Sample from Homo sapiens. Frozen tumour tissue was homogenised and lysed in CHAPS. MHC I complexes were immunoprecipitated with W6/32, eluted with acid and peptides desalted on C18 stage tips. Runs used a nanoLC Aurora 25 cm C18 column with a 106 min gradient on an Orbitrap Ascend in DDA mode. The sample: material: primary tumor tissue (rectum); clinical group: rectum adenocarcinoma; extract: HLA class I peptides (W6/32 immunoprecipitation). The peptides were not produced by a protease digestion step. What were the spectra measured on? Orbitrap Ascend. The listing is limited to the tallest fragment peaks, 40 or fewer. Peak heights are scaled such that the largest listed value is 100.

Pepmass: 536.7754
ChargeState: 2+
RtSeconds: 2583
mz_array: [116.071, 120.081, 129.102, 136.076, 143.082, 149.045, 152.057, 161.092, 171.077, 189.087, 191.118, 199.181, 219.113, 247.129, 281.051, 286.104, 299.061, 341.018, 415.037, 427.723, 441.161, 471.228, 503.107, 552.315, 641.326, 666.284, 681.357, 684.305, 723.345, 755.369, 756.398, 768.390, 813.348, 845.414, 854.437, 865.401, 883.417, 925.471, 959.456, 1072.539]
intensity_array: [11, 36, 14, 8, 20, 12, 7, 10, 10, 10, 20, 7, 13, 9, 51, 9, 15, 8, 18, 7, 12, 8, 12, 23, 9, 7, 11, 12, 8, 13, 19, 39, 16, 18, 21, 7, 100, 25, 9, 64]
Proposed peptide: FAVNHDEKL
How sure: 99%
Mods: none
Molecular formula: C48H73N13O15
Theoretical neutral mass: 1071.5349 Da
Matched intensity: 34%
Backbone bonds with an ion: 7 of 8
Species: Homo sapiens
Stretches of unproven order: H5-D6
Explained peaks: 120.081 = imm(F) | 191.118 = a2 | 219.113 = b2 | 427.723 = y7 2+ | 471.228 = b8 2+ | 641.326 = y5 | 684.305 = b6 | 755.369 = y6 | 813.348 = b7 | 854.437 = y7 | 925.471 = y8 | 1072.539 = parent
Likely also present: STDSETLRY, 2+, precursor 536.25. Ions: 189.087 = b2 | 552.315 = y4 | 681.357 = y5 | 768.390 = y6 | 883.417 = y7